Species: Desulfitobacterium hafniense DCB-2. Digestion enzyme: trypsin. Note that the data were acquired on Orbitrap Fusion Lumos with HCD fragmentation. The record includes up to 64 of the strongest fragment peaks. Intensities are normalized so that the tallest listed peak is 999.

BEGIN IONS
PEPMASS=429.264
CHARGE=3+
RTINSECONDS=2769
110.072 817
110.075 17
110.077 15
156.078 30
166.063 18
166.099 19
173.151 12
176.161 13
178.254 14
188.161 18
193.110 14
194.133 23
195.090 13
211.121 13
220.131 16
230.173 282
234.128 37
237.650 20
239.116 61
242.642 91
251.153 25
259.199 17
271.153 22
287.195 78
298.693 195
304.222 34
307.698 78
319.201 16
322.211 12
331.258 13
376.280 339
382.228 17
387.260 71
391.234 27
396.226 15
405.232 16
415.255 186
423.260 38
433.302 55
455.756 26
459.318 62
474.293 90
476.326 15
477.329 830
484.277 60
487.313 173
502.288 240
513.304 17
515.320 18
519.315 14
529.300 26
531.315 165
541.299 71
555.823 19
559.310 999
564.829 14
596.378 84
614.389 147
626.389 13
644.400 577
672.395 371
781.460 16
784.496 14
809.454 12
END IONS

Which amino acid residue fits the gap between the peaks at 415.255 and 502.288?
The difference is 87.033, which corresponds to serine (S), residue mass 87.032.

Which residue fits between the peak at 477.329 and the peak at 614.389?
Gap 137.060: histidine (H), residue mass 137.059.

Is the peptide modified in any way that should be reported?
Yes, the peptide bears a TMT 6/10/11-plex tag on the N-terminus and a TMT 6/10/11-plex tag on K8.

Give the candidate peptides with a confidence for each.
{"(+229.16)-GQSGLHTK(+229.16)": 0.99}

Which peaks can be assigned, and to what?
b4	559.310
y2	477.329
immonium H	110.072
a5	644.400
b5	672.395
y1	376.280
tag ion	230.173
b3	502.288
y3-H2O 2+	298.693
b2	415.255
a4	531.315
y3	614.389
a3	474.293
y3-H2O	596.378
y3 2+	307.698
b1	287.195
a2	387.260
b4-H2O	541.299
y2-H2O	459.318
HT internal	239.116
b3-H2O	484.277
parent-H2O 3+	423.260
b7 2+	455.756
LH internal	251.153
a1	259.199
b6 2+	405.232
a6	781.460
b6-H2O 2+	396.226
y5	784.496
HT-CO internal	211.121
b6	809.454

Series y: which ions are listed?
y1, y2, y3 and y5.

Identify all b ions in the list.
b1, b2, b3, b4, b5, b6 and b7.

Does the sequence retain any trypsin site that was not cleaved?
Missed cleavages: none.